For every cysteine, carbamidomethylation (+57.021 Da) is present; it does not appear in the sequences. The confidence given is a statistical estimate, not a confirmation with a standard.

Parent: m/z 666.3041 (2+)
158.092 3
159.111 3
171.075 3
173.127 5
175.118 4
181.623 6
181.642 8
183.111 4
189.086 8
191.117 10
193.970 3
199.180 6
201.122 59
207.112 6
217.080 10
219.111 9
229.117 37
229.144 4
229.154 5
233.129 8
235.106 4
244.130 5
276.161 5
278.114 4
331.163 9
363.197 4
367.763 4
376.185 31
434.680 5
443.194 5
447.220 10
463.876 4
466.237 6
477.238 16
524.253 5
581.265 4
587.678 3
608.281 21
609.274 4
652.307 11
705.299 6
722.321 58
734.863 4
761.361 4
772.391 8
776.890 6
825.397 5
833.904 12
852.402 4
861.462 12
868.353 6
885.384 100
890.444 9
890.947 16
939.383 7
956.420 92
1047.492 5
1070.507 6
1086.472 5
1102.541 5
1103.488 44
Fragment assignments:
* 175.118 = y1 +R
* 363.197 = y3 +ST
* 477.238 = y4 +N
* 608.281 = y5 +M
* 722.321 = y6 +N
* 885.384 = y7 +Y
* 443.194 = y7++
* 956.420 = y8 +A
* 1103.488 = y9 +F
* 229.117 = b2 +DL
* 376.185 = b3 +F
* 447.220 = b4 +A
* 158.092 = y1-NH3
* 705.299 = y6-NH3
* 868.353 = y7-NH3
* 434.680 = y7-NH3++
* 201.122 = a2
* 171.075 = int ST-H2O
* 189.086 = int ST
* 191.117 = int FA-CO
* 207.112 = int AY-CO
* 219.111 = int FA
* 235.106 = int AY
* 278.114 = int YN
Best candidate: DLFAYNMNSTR - 99%
Modifications: none | Molecular formula: C57H86N16O19S | Calculated monoisotopic mass: 1330.5976 Da | Protein's organism: Saccharomyces cerevisiae | Neutral mass: 1330.594 Da

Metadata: The origin of the sample is Saccharomyces cerevisiae. Protease used: trypsin. Acquired on Orbitrap Eclipse with HCD.